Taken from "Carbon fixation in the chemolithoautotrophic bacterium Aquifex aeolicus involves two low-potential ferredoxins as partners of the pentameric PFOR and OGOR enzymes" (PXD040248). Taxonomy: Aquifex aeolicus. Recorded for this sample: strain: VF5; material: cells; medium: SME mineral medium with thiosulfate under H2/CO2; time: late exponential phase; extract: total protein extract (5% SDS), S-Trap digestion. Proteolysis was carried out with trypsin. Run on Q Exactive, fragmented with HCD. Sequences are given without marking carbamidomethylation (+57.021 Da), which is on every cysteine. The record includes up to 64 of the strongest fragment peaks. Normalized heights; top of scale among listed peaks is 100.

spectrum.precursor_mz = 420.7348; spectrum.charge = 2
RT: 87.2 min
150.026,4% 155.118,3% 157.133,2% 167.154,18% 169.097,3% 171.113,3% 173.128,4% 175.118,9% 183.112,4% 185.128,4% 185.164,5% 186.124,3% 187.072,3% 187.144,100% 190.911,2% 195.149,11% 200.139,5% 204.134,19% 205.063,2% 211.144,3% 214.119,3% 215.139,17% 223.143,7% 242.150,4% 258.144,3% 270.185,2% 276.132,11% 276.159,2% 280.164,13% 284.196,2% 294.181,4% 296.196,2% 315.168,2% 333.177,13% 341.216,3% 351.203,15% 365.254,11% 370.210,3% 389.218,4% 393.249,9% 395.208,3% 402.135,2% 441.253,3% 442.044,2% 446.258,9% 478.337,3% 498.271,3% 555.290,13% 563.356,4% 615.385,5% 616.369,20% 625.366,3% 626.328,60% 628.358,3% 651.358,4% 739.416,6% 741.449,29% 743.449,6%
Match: TIAGFFGK
Confidence: 99%
Mods: none
Precursor error: +1.1 ppm
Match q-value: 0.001
Protein: Reverse gyrase 2 (rgy2, O67226)
Position in protein: 600-607
Species: Aquifex aeolicus
Precursor neutral mass: 839.455 Da
Residues the ladder does not order: G7-K8
Fragment assignments:
150.026,4% [?] 155.118,3% [?] 157.133,2% [int(IA-CO)] 167.154,18% [?] 169.097,3% [?] 171.113,3% [?] 173.128,4% [?] 175.118,9% [?] 183.112,4% [?] 185.128,4% [int(IA)] 185.164,5% [?] 186.124,3% [y2-H2O] 187.072,3% [?] 187.144,100% [a2] 190.911,2% [?] 195.149,11% [?] 200.139,5% [?] 204.134,19% [y2] 205.063,2% [?] 211.144,3% [?] 214.119,3% [?] 215.139,17% [b2] 223.143,7% [?] 242.150,4% [int(IAG)] 258.144,3% [?] 270.185,2% [?] 276.132,11% [int(AGF)] 276.159,2% [?] 280.164,13% [?] 284.196,2% [?] 294.181,4% [?] 296.196,2% [?] 315.168,2% [?] 333.177,13% [?] 341.216,3% [?] 351.203,15% [y3] 365.254,11% [?] 370.210,3% [y7++] 389.218,4% [int(IAGF)] 393.249,9% [?] 395.208,3% [?] 402.135,2% [?] 441.253,3% [?] 442.044,2% [?] 446.258,9% [?] 478.337,3% [?] 498.271,3% [y4] 555.290,13% [y5] 563.356,4% [?] 615.385,5% [?] 616.369,20% [?] 625.366,3% [?] 626.328,60% [y6] 628.358,3% [?] 651.358,4% [?] 739.416,6% [y7] 741.449,29% [?] 743.449,6% [?]